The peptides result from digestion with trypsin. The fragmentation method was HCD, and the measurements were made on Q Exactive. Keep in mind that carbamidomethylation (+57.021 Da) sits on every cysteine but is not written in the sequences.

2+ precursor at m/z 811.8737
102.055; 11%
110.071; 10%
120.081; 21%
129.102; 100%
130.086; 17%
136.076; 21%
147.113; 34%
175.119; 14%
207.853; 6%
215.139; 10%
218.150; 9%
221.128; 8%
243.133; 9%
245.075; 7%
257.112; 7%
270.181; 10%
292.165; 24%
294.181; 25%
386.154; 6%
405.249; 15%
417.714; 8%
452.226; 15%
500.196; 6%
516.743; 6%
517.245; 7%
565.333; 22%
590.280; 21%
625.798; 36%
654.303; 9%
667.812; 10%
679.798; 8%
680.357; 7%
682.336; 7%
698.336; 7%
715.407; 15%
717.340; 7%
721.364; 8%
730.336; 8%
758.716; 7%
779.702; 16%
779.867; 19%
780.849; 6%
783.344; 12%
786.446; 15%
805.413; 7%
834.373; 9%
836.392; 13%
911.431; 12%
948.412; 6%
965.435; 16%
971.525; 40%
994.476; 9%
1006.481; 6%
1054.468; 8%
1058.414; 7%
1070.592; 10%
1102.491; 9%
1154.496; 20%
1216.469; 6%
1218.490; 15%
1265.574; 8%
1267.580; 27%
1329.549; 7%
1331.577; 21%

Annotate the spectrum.
m/z 147.11: y1
m/z 294.18: y2
m/z 565.33: y5
m/z 680.36: y6
m/z 911.43: y8
m/z 1218.49: y10
m/z 1331.58: y11
m/z 730.34: y12^2
m/z 292.17: b2
m/z 405.25: b3
m/z 1058.41: b8
m/z 1216.47: b10
m/z 1329.55: b11
m/z 129.10: y1-18
m/z 130.09: y1-17
m/z 1154.50: y10-64
m/z 1267.58: y11-64
m/z 698.34: y12-64^2
m/z 779.87: precursor-64^2
m/z 120.08: imm F
m/z 136.08: imm Y

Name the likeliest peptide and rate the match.
YKLCM[Oxidation]CADGTLFK (99%)

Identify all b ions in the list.
b2, b3, b8, b10 and b11.

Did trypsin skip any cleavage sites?
1 altogether: after K2.

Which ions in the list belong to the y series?
y1, y2, y5, y6, y8, y10, y11 and y12.

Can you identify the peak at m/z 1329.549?
Ion: b11. m/z: 1329.549. Corresponds to the first 11 residues (YKLCMCADGTL), charge 1+.